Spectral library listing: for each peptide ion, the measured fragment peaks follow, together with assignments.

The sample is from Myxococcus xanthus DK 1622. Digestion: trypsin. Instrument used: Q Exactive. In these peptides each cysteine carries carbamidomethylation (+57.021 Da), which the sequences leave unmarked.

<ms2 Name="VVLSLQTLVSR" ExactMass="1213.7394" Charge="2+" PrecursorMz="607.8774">
<masses>84.045 84.081 86.097 87.056 101.071 102.055 104.053 110.072 112.087 115.087 120.081 129.103 136.076 143.118 145.097 147.113 155.082 157.133 158.092 171.076 171.149 173.092 173.128 175.119 183.114 185.128 185.165 187.144 197.128 199.144 201.123 213.086 213.160 215.139 229.117 232.140 242.149 244.093 262.151 267.207 282.182 296.197 300.192 312.228 329.182 361.219 381.249 395.265 399.259 448.214 474.305 499.803 547.285 575.351 685.398 686.380 703.409 816.495 885.507 886.492 903.525 998.601 1016.609 1115.665</masses>
<heights>65 77 861 28 46 75 30 106 17 32 179 152 105 34 32 53 17 46 29 29 1000 31 310 179 22 38 77 17 31 894 212 36 45 46 27 33 46 28 108 33 77 59 35 96 32 107 101 28 46 40 80 30 72 268 40 29 383 208 32 32 656 56 704 30</heights>
<ann>"imm(Q-17)" "" "imm(L/I)" "" "imm(Q)" "" "" "" "imm(R-17)" "" "" "" "" "" "" "" "" "" "y1-17" "" "a2" "" "internal LS-28" "y1" "internal LS-18" "" "internal VL-28" "internal TL-28" "internal TL-18" "b2" "internal LS" "" "internal VL" "internal TL" "" "" "internal LQ" "" "y2" "" "internal VLS-18" "" "internal VLS" "b3" "internal SLQ" "y3" "b4-18" "" "b4" "" "y4" "y9-18^2+" "" "y5" "y6-18" "y6-17" "y6" "y7" "y8-18" "y8-17" "y8" "y9-18" "y9" ""</ann>
</ms2>
Assignment confidence: secure, 99%

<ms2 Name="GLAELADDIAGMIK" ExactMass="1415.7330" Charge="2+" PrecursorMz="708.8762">
<masses>101.072 102.055 104.053 110.072 120.081 129.066 129.103 130.087 136.076 143.118 147.113 157.097 157.133 159.076 169.097 169.133 171.099 171.113 173.092 173.127 175.119 183.149 185.128 185.164 186.123 187.072 197.128 199.180 201.087 201.124 211.144 215.140 225.123 228.135 239.175 242.150 249.160 254.149 260.196 268.166 269.149 270.109 277.156 288.119 314.171 343.198 370.176 371.193 448.258 456.283 519.294 632.373 747.405 767.338 768.354 771.435 809.466 862.429 866.412 933.472 1046.548 1049.569 1175.599 1246.626</masses>
<heights>66 200 78 241 747 49 508 52 266 763 209 82 90 77 71 203 53 1000 212 83 257 198 98 60 85 62 214 78 502 159 83 89 55 68 76 663 74 57 189 62 65 60 81 54 241 171 55 248 270 75 246 197 80 100 76 61 80 480 69 765 287 60 72 89</heights>
<ann>"internal AG-28" "imm(E)" "imm(M)" "" "" "internal AG" "y1-18" "y1-17" "" "a2" "y1" "" "internal LA-28" "internal AD-28" "" "" "" "b2" "internal AE-28" "" "" "" "internal LA" "" "" "internal AD" "" "" "internal AE" "" "" "" "" "" "" "b3" "" "" "y2" "" "" "" "" "" "internal LAE" "a4" "" "b4" "y4" "" "y5" "y6" "y7" "" "" "" "" "y8" "" "y9" "y10" "" "y11" "y12"</ann>
</ms2>
Assignment confidence: secure, 99%

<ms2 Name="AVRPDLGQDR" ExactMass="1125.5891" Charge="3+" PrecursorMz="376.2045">
<masses>84.045 84.082 86.097 101.071 102.055 110.072 112.087 115.087 116.071 120.081 129.103 136.076 143.118 157.108 157.133 158.092 171.112 173.092 173.128 175.119 186.087 213.087 217.082 221.090 229.603 239.149 239.647 240.149 245.076 249.160 256.177 270.150 273.119 277.154 290.146 297.160 297.663 312.695 327.213 341.192 342.177 359.203 369.189 401.180 418.204 446.709 455.216 455.716 458.198 467.305 468.257 469.742 470.236 474.231 475.226 478.749 513.233 524.280 528.283 539.293 568.273 588.311 637.294 800.382</masses>
<heights>70 53 1000 38 26 75 84 48 23 48 53 531 201 28 62 47 47 16 29 368 30 40 36 41 34 48 38 57 34 285 17 30 35 34 104 26 28 77 42 29 31 647 67 48 76 32 26 39 38 41 31 26 37 162 310 146 79 32 116 434 48 53 110 30</heights>
<ann>"imm(Q-17)" "" "imm(L/I)" "imm(Q)" "" "" "imm(R-17)" "" "" "" "" "" "a2" "y1-18" "" "y1-17" "b2" "" "" "y1" "internal GQ" "internal PD" "" "" "y4-17^2+" "" "" "" "" "" "internal VR" "b5^2+" "y2-17" "" "y2" "" "" "" "b3" "" "" "" "internal RPD" "y3-17" "y3" "" "" "" "y4-17" "" "internal VRPD" "y8-18^2+" "y8-17^2+" "" "y4" "y8^2+" "" "" "y9^2+" "b5" "" "y5" "" "y7"</ann>
</ms2>
Assignment confidence: secure, 99%

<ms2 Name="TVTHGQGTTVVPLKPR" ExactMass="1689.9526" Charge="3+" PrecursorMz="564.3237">
<masses>120.084 129.106 158.096 161.095 169.137 171.080 171.117 173.096 173.132 175.123 183.153 199.184 201.127 211.120 211.148 215.143 226.123 239.118 242.118 246.160 255.150 272.172 305.705 329.201 339.244 355.244 400.269 416.265 424.207 433.212 470.252 478.762 496.256 513.356 547.307 593.378 595.332 610.404 624.311 654.385 658.863 659.366 665.303 681.332 709.470 715.905 731.401 751.426 764.368 782.377 808.532 839.398 847.403 859.453 865.416 883.425 899.518 902.388 909.578 938.459 956.520 964.487 982.497 1081.553</masses>
<heights>25 86 33 23 23 59 23 28 141 143 48 32 81 41 33 33 33 34 69 35 34 79 302 31 28 24 68 22 74 87 22 132 22 91 33 36 39 1000 31 23 22 83 27 38 137 75 51 78 58 55 32 27 55 24 186 109 25 28 23 22 39 103 90 28</heights>
<ann>"" "" "" "" "" "" "" "" "" "" "" "" "b2" "" "" "" "" "" "" "" "y2-17" "y2" "y5^2+" "" "" "y6^2+" "y3" "" "" "b9-18^2+" "" "" "b5" "y4" "" "y5-17" "" "y5" "b6" "" "" "" "" "b7" "y6" "" "" "" "b8-18" "b8" "y7" "" "" "" "b9-18" "b9" "" "" "y8" "" "" "b10-18" "b10" "b11"</ann>
</ms2>
Assignment confidence: secure, 99%

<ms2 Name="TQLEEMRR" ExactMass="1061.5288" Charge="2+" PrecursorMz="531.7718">
<masses>74.061 84.045 84.081 86.097 101.071 102.056 110.071 112.087 115.087 119.082 129.102 130.087 143.082 147.113 157.109 157.134 158.093 173.093 175.119 185.128 186.088 195.076 197.129 200.139 202.120 212.103 218.150 230.114 231.635 256.165 259.140 288.205 296.157 330.178 343.199 345.227 404.229 417.220 445.237 462.262 463.733 472.245 472.738 481.246 509.759 514.297 519.256 522.771 523.265 574.277 591.306 633.821 660.318 673.328 682.341 682.849 703.318 720.350 773.404 815.403 816.405 833.432 888.432 906.436</masses>
<heights>330 108 292 371 70 65 80 230 80 431 1000 88 62 167 45 128 81 41 734 201 62 141 54 82 55 72 129 602 52 105 121 53 62 128 83 58 42 93 50 51 46 64 46 70 185 49 52 64 61 84 68 52 41 55 46 57 128 63 55 71 209 112 64 101</heights>
<ann>"a1" "imm(E-18)" "" "imm(L/I)" "imm(Q)" "imm(E)" "" "imm(R-17)" "" "" "" "" "" "" "y1-18" "" "y1-17" "" "y1" "" "" "" "" "" "a2" "b2-18" "" "b2" "" "" "" "" "y4^2+" "" "b3" "" "" "y6^2+" "y3-17" "y3" "" "b4" "y7-17^2+" "y7^2+" "" "" "" "precursor-18^2+" "precursor-17^2+" "y4-17" "y4" "" "" "" "" "" "y5-17" "y5" "" "" "y6-17" "y6" "b7" ""</ann>
</ms2>
Assignment confidence: secure, 99%